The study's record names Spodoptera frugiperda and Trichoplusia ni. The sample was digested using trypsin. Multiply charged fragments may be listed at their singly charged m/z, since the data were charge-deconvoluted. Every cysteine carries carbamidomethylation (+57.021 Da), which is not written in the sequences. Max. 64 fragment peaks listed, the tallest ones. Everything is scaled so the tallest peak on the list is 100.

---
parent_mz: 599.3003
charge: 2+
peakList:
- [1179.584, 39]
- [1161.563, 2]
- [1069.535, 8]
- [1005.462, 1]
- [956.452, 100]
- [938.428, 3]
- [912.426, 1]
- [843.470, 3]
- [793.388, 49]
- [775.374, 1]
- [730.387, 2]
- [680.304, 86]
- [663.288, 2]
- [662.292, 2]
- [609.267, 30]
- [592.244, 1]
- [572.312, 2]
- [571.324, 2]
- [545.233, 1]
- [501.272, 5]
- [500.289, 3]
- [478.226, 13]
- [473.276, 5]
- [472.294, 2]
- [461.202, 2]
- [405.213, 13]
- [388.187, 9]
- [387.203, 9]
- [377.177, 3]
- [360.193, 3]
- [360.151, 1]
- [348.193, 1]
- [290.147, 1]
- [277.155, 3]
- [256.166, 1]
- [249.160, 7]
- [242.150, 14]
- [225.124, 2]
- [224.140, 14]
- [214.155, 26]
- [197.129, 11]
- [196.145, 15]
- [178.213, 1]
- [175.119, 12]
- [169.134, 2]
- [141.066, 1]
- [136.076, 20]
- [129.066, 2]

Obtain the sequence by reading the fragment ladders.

With a charge of 2+, the precursor at m/z 599.3003 amounts to 1196.586 Da as a neutral molecule.

Here is the y series, read from the C-terminus and starting from water plus a proton (19.018):
y1 175.119: +156.101 = R
y2 290.147: +115.028 = D
y3 377.177: +87.030 = S
y4 478.226: +101.049 = T
y5 609.267: +131.041 = M
y6 680.304: +71.037 = A
y7 793.388: +113.084 = L/I
y8 956.452: +163.064 = Y
y9 1069.535: +113.083 = L/I
Subtract the last y ion from the whole peptide (MH+): 128.06 = Q

Stepping through the b ions from the N-terminus, beginning from a proton (1.007):
b2 242.150: +241.143 = tentatively L/I + Q, order unknown
b3 405.213: +163.063 = Y

Matched to QLYIAMTSDR, 1196.586 Da calc. The ladders do not distinguish L from I.

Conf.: confident
Peak labels:
mz,ion
175.119,y_1
290.147,y_2
377.177,y_3
478.226,y_4
609.267,y_5
680.304,y_6
793.388,y_7
956.452,y_8
1069.535,y_9
242.150,b_2
405.213,b_3
360.151,y_3-17
461.202,y_4-17
592.244,y_5-17
662.292,y_6-18
775.374,y_7-18
224.140,b_2-18
225.124,b_2-17
387.203,b_3-18
388.187,b_3-17
500.289,b_4-18
501.272,b_4-17
571.324,b_5-18
572.312,b_5-17
214.155,a_2
249.160,LY-28 internal
277.155,LY internal
348.193,YIA internal
136.076,immonium Y